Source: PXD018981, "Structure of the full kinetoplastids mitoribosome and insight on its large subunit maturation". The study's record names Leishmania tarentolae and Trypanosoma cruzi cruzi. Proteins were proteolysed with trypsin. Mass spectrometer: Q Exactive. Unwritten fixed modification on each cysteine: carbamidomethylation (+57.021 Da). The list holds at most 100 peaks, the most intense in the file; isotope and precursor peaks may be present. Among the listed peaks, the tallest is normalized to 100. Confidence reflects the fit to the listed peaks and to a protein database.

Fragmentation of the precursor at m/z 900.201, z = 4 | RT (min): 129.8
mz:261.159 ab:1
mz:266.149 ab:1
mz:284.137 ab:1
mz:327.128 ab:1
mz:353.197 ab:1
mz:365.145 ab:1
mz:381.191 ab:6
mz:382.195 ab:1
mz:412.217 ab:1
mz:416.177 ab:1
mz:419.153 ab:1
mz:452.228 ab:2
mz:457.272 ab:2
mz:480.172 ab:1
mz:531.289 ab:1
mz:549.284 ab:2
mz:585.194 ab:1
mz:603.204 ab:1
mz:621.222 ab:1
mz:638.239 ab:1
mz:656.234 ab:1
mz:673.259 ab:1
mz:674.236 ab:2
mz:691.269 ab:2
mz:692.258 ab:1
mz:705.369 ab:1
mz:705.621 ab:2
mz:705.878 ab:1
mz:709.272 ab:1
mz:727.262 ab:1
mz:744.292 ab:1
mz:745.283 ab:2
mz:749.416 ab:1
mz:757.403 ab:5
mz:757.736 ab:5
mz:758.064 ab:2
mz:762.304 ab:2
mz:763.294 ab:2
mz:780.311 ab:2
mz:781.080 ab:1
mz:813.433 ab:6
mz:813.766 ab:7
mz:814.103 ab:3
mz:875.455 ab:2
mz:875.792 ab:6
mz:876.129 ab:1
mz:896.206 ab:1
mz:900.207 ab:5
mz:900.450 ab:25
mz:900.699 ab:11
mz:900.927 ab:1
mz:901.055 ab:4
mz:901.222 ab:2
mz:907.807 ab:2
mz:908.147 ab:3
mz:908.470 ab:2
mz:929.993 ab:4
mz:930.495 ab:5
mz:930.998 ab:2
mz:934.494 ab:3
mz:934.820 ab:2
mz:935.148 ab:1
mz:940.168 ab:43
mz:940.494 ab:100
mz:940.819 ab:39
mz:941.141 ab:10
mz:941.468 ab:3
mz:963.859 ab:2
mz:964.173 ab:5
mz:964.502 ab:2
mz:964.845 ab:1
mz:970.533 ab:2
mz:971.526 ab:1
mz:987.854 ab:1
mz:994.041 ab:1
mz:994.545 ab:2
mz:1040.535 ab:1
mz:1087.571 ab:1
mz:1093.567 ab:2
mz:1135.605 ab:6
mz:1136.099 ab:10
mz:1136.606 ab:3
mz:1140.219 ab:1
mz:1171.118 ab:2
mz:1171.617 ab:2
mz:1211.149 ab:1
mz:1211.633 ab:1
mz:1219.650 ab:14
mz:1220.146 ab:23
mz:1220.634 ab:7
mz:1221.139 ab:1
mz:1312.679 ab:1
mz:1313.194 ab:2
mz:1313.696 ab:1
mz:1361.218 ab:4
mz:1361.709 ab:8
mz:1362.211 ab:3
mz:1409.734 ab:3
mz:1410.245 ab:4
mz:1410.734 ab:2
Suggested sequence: SNYDGTAAPPWPAPGEKPTYPSALSEFPLQRPR (strong)
Mods: none
Elemental formula: C164H241N43O49
Intensity explained: 44%
Backbone bonds with an ion: 14 of 32
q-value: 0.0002
Protein's organism: Trypanosoma cruzi
Observed mass: 3596.775 Da
Annotation: 457.27 is y7++, 749.42 is y13++, 929.99 is y16++, 994.04 is y17++, 1135.61 is y20++, 757.40 is y20+++, 1171.12 is y21++, 781.08 is y21+++, 1219.65 is y22++, 813.43 is y22+++, 1312.68 is y23++, 875.46 is y23+++, 1361.22 is y24++, 907.81 is y24+++, 1409.73 is y25++, 940.17 is y25+++, 365.15 is b3, 480.17 is b4, 638.24 is b6, 709.27 is b7, 780.31 is b8, 1211.15 is y22-NH3++, 621.22 is b6-NH3, 691.27 is b7-H2O, 692.26 is b7-NH3, 762.30 is b8-H2O, 763.29 is b8-NH3, 266.15 is APP internal, 381.19 is PPW internal, 412.22 is PGEK internal, 452.23 is APPW internal, 549.28 is PPWPA internal, 382.20 is PPW internal iso1, 757.74 is y20+++ iso1, 758.06 is y20+++ iso2, 813.77 is y22+++ iso1, 814.10 is y22+++ iso2, 908.15 is y24+++ iso1, 930.50 is y16++ iso1, 931.00 is y16++ iso2, 994.55 is y17++ iso1, 1136.10 is y20++ iso1, 1136.61 is y20++ iso2, 1171.62 is y21++ iso1, 1220.15 is y22++ iso1, 1361.71 is y24++ iso1, 1362.21 is y24++ iso2, 1410.25 is y25++ iso1, 1410.73 is y25++ iso2